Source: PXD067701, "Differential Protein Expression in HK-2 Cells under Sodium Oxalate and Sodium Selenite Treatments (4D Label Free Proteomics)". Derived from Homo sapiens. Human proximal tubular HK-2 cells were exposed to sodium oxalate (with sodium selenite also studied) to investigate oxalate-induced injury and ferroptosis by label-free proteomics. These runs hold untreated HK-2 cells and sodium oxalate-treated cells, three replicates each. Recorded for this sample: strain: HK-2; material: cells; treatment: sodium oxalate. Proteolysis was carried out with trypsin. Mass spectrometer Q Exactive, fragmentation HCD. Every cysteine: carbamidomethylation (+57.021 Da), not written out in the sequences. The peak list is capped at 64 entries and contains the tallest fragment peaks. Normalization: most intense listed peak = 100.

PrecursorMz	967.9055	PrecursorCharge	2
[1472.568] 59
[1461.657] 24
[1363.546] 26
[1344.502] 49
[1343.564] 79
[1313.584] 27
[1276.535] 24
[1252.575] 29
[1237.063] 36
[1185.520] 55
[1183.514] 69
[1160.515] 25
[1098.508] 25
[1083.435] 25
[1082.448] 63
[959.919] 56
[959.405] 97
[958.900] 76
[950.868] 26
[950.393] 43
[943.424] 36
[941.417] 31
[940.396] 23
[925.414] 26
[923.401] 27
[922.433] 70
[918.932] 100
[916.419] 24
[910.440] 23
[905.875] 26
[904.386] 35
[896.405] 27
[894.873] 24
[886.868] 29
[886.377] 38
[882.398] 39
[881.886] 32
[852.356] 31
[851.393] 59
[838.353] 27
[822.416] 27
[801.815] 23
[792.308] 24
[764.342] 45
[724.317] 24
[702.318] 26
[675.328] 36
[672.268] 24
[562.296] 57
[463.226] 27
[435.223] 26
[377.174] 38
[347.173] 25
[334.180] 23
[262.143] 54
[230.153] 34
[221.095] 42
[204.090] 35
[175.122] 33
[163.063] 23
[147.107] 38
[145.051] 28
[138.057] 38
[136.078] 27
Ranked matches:
1. YGLEECTCASSDGKDDK (0.99)
Modifications: only the fixed ones; Molecular formula: C76H119N21O34S2; Mass error: +15.2 ppm; Backbone bonds with an ion: 13 of 16; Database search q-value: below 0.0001; From protein: Disintegrin and metalloproteinase domain-containing protein 10 (ADAM10, O14672); Organism: Homo sapiens; Neutral mass: 1933.796 Da
Explained peaks:
[1472.568] 59 = y13
[1461.657] 24 = unknown
[1363.546] 26 = unknown
[1344.502] 49 = unknown
[1343.564] 79 = unknown
[1313.584] 27 = unknown
[1276.535] 24 = unknown
[1252.575] 29 = unknown
[1237.063] 36 = unknown
[1185.520] 55 = unknown
[1183.514] 69 = y11
[1160.515] 25 = unknown
[1098.508] 25 = unknown
[1083.435] 25 = unknown
[1082.448] 63 = y10
[959.919] 56 = unknown
[959.405] 97 = p-17(2+)
[958.900] 76 = p-18(2+)
[950.868] 26 = unknown
[950.393] 43 = unknown
[943.424] 36 = unknown
[941.417] 31 = unknown
[940.396] 23 = unknown
[925.414] 26 = unknown
[923.401] 27 = unknown
[922.433] 70 = y9
[918.932] 100 = unknown
[916.419] 24 = unknown
[910.440] 23 = unknown
[905.875] 26 = unknown
[904.386] 35 = y9-18
[896.405] 27 = unknown
[894.873] 24 = unknown
[886.868] 29 = unknown
[886.377] 38 = y16(2+)
[882.398] 39 = unknown
[881.886] 32 = unknown
[852.356] 31 = unknown
[851.393] 59 = y8
[838.353] 27 = unknown
[822.416] 27 = unknown
[801.815] 23 = unknown
[792.308] 24 = y14-18(2+)
[764.342] 45 = y7
[724.317] 24 = unknown
[702.318] 26 = unknown
[675.328] 36 = unknown
[672.268] 24 = y12(2+)
[562.296] 57 = y5
[463.226] 27 = b4
[435.223] 26 = unknown
[377.174] 38 = y3
[347.173] 25 = unknown
[334.180] 23 = b3
[262.143] 54 = y2
[230.153] 34 = unknown
[221.095] 42 = b2
[204.090] 35 = unknown
[175.122] 33 = unknown
[163.063] 23 = unknown
[147.107] 38 = unknown
[145.051] 28 = unknown
[138.057] 38 = unknown
[136.078] 27 = Y immonium